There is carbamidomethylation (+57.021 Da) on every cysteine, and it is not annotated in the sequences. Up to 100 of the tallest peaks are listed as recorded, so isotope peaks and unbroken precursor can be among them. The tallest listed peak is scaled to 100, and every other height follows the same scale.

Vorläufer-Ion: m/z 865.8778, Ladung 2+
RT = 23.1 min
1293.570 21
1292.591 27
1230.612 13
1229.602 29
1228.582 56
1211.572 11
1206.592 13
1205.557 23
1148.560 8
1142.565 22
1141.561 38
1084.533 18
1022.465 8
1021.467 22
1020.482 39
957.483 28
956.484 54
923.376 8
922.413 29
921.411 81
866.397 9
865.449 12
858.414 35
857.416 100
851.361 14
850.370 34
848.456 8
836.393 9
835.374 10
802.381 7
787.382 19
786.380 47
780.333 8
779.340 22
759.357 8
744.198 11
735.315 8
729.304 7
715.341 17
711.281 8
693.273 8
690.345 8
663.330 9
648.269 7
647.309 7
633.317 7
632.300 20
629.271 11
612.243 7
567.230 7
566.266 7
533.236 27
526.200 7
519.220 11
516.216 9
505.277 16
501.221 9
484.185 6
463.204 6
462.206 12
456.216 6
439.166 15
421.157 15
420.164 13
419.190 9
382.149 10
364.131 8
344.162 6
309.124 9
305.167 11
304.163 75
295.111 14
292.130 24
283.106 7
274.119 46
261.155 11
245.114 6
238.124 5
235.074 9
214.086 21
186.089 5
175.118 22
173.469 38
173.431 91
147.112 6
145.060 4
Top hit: GSFM(ox)SGQVAAM(ox)VNDER, 99%
Modifications: oxidation on M4 and oxidation on M11
Elemental formula: C69H111N21O27S2
Precursor mass error: +0.6 ppm
Intensity explained: 58%
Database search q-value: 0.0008
Protein: Putative enoyl-[acyl-carrier-protein] reductase II (fabI, D5RC53)
Protein's organism: Fusobacterium nucleatum
Measured neutral mass: 1729.741 Da
Order not fixed by the main ion series: G1-S2, G6-Q7
Marked peaks: y1 = 175.118 | y2 = 304.163 | y3 = 419.190 | y4 = 533.236 | y5 = 632.300 | y6 = 779.340 | y7 = 850.370 | y8 = 921.411 | y9 = 1020.482 | y11 = 1205.557 | y12 = 1292.591 | b2 = 145.060 | b3 = 292.130 | b4 = 439.166 | b5 = 526.200 | b7 = 711.281 | y6-CH4SO = 715.341 | y7-CH4SO = 786.380 | y8-CH4SO = 857.416 | y9-CH4SO = 956.484 | y10-CH4SO = 1084.533 | y10-NH3++ = 566.266 | y11-CH4SO = 1141.561 | b3-H2O = 274.119 | b4-H2O = 421.157 | b6-CH4SO = 519.220 | b7-H2O = 693.273 | y2 13C = 305.167 | y7-CH4SO 13C = 787.382 | y8-CH4SO 13C = 858.414 | y8 13C = 922.413 | y9-CH4SO 13C = 957.483 | y11-CH4SO 13C = 1142.565

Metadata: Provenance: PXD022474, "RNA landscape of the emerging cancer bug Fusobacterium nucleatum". The sample material stems from Fusobacterium nucleatum subsp. nucleatum ATCC 23726. Proteins alkylated, acetone precipitated and trypsin digested; peptides desalted and analysed by nano LC-MS/MS on an Orbitrap Fusion with PicoView ion source. Recorded for this sample: strain: ATCC 23726. The digestion used trypsin. Fragmentation: HCD; instrument: Orbitrap Fusion.